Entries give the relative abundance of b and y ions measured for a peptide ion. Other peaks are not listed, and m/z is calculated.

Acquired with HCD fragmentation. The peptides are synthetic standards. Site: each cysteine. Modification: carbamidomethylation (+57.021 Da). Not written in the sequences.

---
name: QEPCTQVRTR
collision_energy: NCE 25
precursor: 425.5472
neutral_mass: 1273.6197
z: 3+
mz: [175.119, 258.108, 380.725, 460.740, 509.267, 573.788]
int: [10, 50, 60, 90, 999, 40]
assignment: ["y1", "b2", "y6++", "y7++", "y8++", "y9++"]

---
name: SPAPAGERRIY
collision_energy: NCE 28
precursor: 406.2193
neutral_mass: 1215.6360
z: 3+
mz: [185.092, 256.129, 304.187, 432.738, 481.264, 516.783, 565.309]
int: [110, 40, 20, 30, 999, 839, 300]
assignment: ["b2", "b3", "y4++", "y7++", "y8++", "y9++", "y10++"]

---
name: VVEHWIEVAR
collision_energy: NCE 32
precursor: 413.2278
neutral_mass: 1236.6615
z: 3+
mz: [175.119, 199.144, 246.156, 345.224, 455.748, 465.246, 474.267, 520.270, 569.804, 587.351, 651.325, 773.430, 893.452, 910.489, 1039.532]
int: [200, 70, 120, 280, 559, 60, 519, 80, 100, 739, 40, 999, 10, 100, 10]
assignment: ["y1", "b2", "y2", "y3", "y7++", "b4", "y4", "y8++", "y9++", "y5", "b5", "y6", "b7", "y7", "y8"]

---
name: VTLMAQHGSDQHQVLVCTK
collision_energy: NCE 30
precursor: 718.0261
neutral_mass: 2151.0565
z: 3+
mz: [147.113, 201.123, 248.160, 314.207, 408.191, 492.768, 507.260, 556.798, 620.344, 653.304, 686.338, 717.333, 719.412, 754.867, 766.867, 818.897, 823.409, 847.471, 854.415, 919.935, 976.477, 1040.483, 1168.542, 1371.669]
int: [333, 666, 83, 166, 749, 250, 416, 250, 416, 333, 416, 583, 583, 749, 333, 250, 250, 500, 916, 999, 833, 416, 250, 83]
assignment: ["y1", "b2", "y2", "b3", "y3", "y8++", "y4", "y9++", "y5", "b12++", "y12++", "b13++", "y6", "y13++", "b14++", "y14++", "b15++", "y7", "y15++", "y16++", "y17++", "b10", "b11", "y12"]

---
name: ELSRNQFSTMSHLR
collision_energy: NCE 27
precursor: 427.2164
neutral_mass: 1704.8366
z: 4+
mz: [175.119, 213.135, 215.116, 243.134, 256.651, 277.810, 288.203, 322.171, 364.688, 372.695, 416.211, 425.262, 459.567, 481.738, 488.577, 489.745, 512.294, 643.334, 728.369, 744.382, 831.414, 978.483]
int: [230, 70, 10, 40, 140, 10, 160, 330, 20, 450, 969, 280, 40, 20, 250, 230, 999, 679, 30, 280, 170, 20]
assignment: ["y1", "y3++", "y5+++", "b2", "y4++", "y7+++", "y2", "y5++", "b6++", "y6++", "y7++", "y3", "y11+++", "b8++", "y12+++", "y8++", "y4", "y5", "b6", "y6", "y7", "y8"]

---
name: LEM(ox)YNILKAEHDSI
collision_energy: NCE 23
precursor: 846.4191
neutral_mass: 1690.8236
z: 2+
mz: [243.134, 390.169, 471.220, 600.262, 667.276, 671.299, 679.842, 725.356, 737.356, 780.360, 780.872, 789.877, 799.394, 893.444, 912.479, 1025.563, 1139.605, 1221.618, 1302.669]
int: [130, 160, 270, 70, 100, 210, 340, 480, 999, 230, 749, 390, 290, 140, 370, 100, 170, 210, 140]
assignment: ["b2", "b3", "y4", "y5", "b5", "y6", "b11++", "y12++", "b12++", "b6", "b13++", "y13++", "y7", "b7", "y8", "y9", "y10", "b10", "y11"]

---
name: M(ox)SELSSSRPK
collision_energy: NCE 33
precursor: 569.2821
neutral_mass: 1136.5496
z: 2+
mz: [147.113, 235.075, 244.166, 364.117, 487.299, 574.331, 661.363, 774.447, 894.399, 903.489, 990.521]
int: [60, 400, 100, 430, 60, 340, 999, 579, 50, 370, 180]
assignment: ["y1", "b2", "y2", "b3", "y4", "y5", "y6", "y7", "b8", "y8", "y9"]

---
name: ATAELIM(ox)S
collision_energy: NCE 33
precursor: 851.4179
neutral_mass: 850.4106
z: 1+
mz: [173.092, 244.129, 253.085, 366.169, 373.172, 479.253, 486.256, 599.340]
int: [140, 60, 869, 529, 999, 70, 999, 190]
assignment: ["b2", "b3", "y2", "y3", "b4", "y4", "b5", "b6"]

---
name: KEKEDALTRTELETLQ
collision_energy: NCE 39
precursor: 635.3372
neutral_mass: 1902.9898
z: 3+
mz: [147.076, 258.145, 260.160, 386.240, 515.282, 630.309, 651.338, 701.346, 707.880, 772.402, 814.430, 822.926, 915.478]
int: [999, 60, 130, 40, 20, 50, 120, 20, 100, 120, 90, 70, 20]
assignment: ["y1", "b2", "y2", "b3", "b4", "b5", "b11++", "b6", "b12++", "b13++", "b7", "b14++", "b8"]

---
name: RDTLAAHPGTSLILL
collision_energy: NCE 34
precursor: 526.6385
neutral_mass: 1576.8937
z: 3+
mz: [132.102, 245.186, 272.135, 383.204, 431.730, 460.241, 510.765, 554.281, 557.304, 610.823, 628.341, 667.365, 723.907, 765.400, 1220.638]
int: [571, 539, 32, 174, 32, 190, 285, 983, 32, 999, 127, 380, 16, 824, 32]
assignment: ["y1", "y2", "b2", "b7++", "b8++", "b9++", "b10++", "b11++", "b5", "b12++", "b6", "b13++", "b14++", "b7", "b12"]

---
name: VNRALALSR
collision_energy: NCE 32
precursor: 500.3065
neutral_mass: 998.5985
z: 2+
mz: [175.119, 214.119, 262.151, 313.193, 370.220, 375.235, 393.751, 413.251, 441.257, 446.272, 450.772, 554.341, 559.356, 625.378, 630.393, 738.462, 825.494]
int: [999, 200, 160, 30, 390, 160, 250, 70, 110, 529, 200, 200, 509, 559, 979, 539, 430]
assignment: ["y1", "b2", "y2", "b6++", "b3", "y3", "y7++", "b8++", "b4", "y4", "y8++", "b5", "y5", "b6", "y6", "b7", "b8"]

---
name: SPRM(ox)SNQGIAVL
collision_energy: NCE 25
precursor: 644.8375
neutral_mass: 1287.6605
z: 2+
mz: [132.102, 231.170, 302.207, 409.185, 437.695, 494.237, 529.756, 579.290, 689.304, 817.362, 874.384, 987.468, 1058.505, 1157.573]
int: [10, 120, 50, 10, 120, 330, 999, 340, 20, 50, 90, 210, 250, 20]
assignment: ["y1", "y2", "y3", "b7++", "b8++", "b9++", "b10++", "b11++", "b6", "b7", "b8", "b9", "b10", "b11"]

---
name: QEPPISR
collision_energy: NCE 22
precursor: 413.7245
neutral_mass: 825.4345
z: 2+
mz: [175.119, 258.108, 262.151, 285.174, 375.235, 472.288, 569.341]
int: [10, 170, 70, 999, 30, 220, 699]
assignment: ["y1", "b2", "y2", "y5++", "y3", "y4", "y5"]